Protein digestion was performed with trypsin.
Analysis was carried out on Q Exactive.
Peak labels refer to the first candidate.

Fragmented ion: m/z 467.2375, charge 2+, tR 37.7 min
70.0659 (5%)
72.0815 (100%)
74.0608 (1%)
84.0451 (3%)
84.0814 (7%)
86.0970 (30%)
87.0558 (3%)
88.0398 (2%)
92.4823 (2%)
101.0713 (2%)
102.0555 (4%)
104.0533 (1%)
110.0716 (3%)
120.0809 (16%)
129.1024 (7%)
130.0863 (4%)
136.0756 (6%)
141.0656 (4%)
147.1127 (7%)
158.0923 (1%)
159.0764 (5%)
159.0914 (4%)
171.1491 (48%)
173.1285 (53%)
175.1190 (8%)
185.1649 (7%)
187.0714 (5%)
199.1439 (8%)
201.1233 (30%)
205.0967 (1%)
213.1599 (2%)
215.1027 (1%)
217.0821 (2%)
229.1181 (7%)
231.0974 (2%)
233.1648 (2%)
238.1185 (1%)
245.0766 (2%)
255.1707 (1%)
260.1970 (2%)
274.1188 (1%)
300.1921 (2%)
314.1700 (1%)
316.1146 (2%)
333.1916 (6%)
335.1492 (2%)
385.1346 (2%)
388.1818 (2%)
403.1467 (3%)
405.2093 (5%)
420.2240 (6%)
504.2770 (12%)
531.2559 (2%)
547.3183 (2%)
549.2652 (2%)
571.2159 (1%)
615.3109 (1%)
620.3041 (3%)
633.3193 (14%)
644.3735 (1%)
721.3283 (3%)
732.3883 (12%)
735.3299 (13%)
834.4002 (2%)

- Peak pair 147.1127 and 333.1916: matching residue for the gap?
  The separation is 186.0789, consistent with tryptophan (W) at residue mass 186.0793.

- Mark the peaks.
  147.11 y1; 333.19 y2; 420.22 y3; 549.27 y4; 620.30 y5; 735.33 y6; 834.40 y7; 199.14 b2; 314.17 b3; 129.10 y1-H2O; 130.09 y1-NH3; 531.26 y4-H2O; 171.15 a2; 159.08 internal-DA-CO; 187.07 internal-DA; 215.10 internal-VD; 217.08 internal-ES; 274.12 internal-SW; 316.11 internal-DAE; 403.15 internal-DAES; 72.08 V immonium; 84.05 E-H2O immonium; 84.08 K-NH3 immonium; 88.04 D immonium; 102.06 E immonium; 159.09 W immonium

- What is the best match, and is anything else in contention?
  1. VVDAESWK: very high
Probable co-eluting peptide: SLVEVTER/2 at m/z 466.76, with 175.12 y1; 201.12 b2; 300.19 b3; 405.21 y3; 504.28 y4; 633.32 y5; 732.39 y6